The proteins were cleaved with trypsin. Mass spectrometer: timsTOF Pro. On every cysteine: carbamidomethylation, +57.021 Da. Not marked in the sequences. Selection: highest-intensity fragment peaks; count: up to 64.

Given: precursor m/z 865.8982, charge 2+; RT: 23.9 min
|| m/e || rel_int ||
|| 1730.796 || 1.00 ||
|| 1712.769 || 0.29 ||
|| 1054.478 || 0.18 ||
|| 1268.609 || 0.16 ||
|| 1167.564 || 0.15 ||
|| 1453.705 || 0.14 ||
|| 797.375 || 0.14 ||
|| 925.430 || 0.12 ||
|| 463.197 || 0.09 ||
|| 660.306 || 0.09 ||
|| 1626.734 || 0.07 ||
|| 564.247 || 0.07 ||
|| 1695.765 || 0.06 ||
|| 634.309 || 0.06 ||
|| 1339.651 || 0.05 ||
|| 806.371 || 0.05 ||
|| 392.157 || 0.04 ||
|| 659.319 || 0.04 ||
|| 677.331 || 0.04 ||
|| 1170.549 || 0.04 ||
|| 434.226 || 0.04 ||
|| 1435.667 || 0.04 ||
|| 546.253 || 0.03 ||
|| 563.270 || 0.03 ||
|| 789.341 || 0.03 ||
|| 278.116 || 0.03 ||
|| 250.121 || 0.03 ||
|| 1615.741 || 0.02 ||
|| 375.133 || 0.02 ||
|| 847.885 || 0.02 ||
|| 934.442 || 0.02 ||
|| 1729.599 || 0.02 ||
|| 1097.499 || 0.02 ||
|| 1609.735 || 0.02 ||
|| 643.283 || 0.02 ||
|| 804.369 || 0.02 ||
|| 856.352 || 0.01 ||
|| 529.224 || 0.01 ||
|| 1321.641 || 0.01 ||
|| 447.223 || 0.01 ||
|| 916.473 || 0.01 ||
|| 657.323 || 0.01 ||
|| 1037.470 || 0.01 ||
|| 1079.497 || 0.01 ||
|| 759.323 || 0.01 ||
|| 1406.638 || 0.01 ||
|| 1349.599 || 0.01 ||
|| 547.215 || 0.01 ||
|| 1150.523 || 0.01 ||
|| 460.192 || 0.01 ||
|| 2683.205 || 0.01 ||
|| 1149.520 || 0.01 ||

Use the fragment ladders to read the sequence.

Precursor m/z 865.8982, charge 2+, neutral mass 1729.782 Da.

y ions read from the C-terminal end; the starting point is water plus a proton (19.018):
y ion 434.226: +415.208 = a gap of unknown composition
y ion 563.270: +129.044 = E
y ion 634.309: +71.039 = A
y ion 797.375: +163.066 = Y
y ion 925.430: +128.055 = Q
y ion 1054.478: +129.048 = E
y ion 1167.564: +113.086 = L/I
y ion 1268.609: +101.045 = T
y ion 1339.651: +71.042 = A
y ion 1453.705: +114.054 = N
Subtract the last y ion from the whole peptide (MH+): 277.08 = a gap of unknown composition

b-ion series, N-terminus onward, starting at 1.007 (a proton):
b2 278.116: +277.109 = a gap that could be N + Y
b3 392.157: +114.041 = N
b4 463.197: +71.040 = A
b5 564.247: +101.050 = T
b6 677.331: +113.084 = L/I
b7 806.371: +129.040 = E
b8 934.442: +128.071 = Q
b9 1097.499: +163.057 = Y

Reading, N- to C-terminus: {277.109}NATLEQYAE{415.208} (unresolved stretches are given as masses). Mass does not tell L from I, so L stands for either.

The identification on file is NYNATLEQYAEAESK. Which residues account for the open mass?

277.109: NY, 277.106 by calculation
415.208: AESK, 415.207 by calculation
Its calculated mass is 1729.780 Da, and the precursor gives 1729.782.

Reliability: almost certain, 99%
Fragment ions:
434.226  y4+
563.270  y5+
634.309  y6+
797.375  y7+
925.430  y8+
1054.478  y9+
1167.564  y10+
1268.609  y11+
1339.651  y12+
1453.705  y13+
278.116  b2+
392.157  b3+
463.197  b4+
564.247  b5+
677.331  b6+
806.371  b7+
934.442  b8+
1097.499  b9+
1321.641  y12-H2O+
1435.667  y13-H2O+
375.133  b3-NH3+
547.215  b5-NH3+
659.319  b6-H2O+
660.306  b6-NH3+
789.341  b7-NH3+
1079.497  b9-H2O+
1150.523  b10-H2O+
250.121  a2+
1730.796  precursor+